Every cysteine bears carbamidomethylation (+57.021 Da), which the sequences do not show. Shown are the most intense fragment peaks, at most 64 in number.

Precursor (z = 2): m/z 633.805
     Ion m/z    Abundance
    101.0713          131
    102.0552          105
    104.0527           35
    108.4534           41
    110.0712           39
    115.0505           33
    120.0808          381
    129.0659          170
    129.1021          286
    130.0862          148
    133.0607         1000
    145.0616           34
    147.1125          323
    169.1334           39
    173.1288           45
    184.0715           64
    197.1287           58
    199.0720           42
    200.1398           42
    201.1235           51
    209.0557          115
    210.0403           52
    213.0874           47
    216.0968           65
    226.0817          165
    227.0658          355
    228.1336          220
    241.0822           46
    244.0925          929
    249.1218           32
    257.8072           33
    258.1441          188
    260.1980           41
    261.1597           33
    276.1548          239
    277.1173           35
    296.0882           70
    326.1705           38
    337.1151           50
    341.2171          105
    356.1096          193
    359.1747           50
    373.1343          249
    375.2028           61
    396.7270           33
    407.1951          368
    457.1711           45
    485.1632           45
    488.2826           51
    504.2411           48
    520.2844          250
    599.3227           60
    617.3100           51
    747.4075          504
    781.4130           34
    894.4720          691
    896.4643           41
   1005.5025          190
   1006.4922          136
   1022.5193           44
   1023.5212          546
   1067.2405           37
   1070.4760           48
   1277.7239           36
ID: DQQ(deam)FLNLMEK
Confidence in the match: confident, 99%
Modifications: deamidation on Q3; Theoretical neutral mass: 1265.5962 Da; Explained intensity: 73%; Bonds covered: 7 of 9; Measured neutral mass: 1265.595 Da; Stretches of unproven order: D1-Q2, L5-N6
Identified fragments: 147.1125 [y1 +K] | 276.1548 [y2 +E] | 407.1951 [y3 +M] | 520.2844 [y4 +L] | 747.4075 [y6 +LN] | 894.4720 [y7 +F] | 1023.5212 [y8 +Q(deam)] | 244.0925 [b2 +DQ] | 373.1343 [b3 +Q(deam)] | 129.1021 [y1-H2O] | 130.0862 [y1-NH3] | 258.1441 [y2-H2O] | 1005.5025 [y8-H2O] | 1006.4922 [y8-NH3] | 226.0817 [b2-H2O] | 227.0658 [b2-NH3] | 356.1096 [b3-NH3] | 216.0968 [a2] | 200.1398 [LN-CO internal] | 228.1336 [LN internal] | 249.1218 [Q(deam)F-CO internal] | 261.1597 [FL internal] | 277.1173 [Q(deam)F internal] | 341.2171 [LNL internal] | 359.1747 [NLM internal] | 375.2028 [FLN internal] | 488.2826 [FLNL internal] | 504.2411 [Q(deam)FLN internal] | 101.0713 [imm. Q] | 102.0552 [imm. E] | 104.0527 [imm. M] | 120.0808 [imm. F]

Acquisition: The analysed material came from Homo sapiens. Sample details: method: Q Exactive, LC-MS/MS. The enzyme used for digestion was trypsin. Acquired with HCD fragmentation.